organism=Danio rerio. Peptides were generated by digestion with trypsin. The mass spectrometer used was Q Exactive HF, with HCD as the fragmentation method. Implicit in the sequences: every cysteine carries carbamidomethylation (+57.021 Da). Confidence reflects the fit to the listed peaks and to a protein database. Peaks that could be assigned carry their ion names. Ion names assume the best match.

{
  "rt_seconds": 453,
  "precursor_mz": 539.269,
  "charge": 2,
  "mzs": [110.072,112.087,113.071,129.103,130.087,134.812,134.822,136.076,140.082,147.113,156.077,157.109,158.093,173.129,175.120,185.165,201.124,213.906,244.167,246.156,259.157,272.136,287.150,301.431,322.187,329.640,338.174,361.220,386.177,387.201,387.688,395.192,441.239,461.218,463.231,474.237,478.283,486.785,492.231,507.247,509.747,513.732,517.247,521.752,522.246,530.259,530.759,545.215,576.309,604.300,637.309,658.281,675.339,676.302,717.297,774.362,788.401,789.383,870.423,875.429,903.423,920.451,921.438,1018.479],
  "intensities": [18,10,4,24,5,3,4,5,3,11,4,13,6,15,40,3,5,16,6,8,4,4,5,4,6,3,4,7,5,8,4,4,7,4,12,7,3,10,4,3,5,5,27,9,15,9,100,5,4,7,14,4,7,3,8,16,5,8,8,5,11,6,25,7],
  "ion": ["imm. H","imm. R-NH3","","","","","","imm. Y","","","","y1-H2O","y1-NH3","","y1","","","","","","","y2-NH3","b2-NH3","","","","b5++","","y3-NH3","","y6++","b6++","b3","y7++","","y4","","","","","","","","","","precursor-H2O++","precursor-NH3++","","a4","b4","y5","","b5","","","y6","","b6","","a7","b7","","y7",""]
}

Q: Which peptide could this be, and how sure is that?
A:
  RFHYANNR (99%)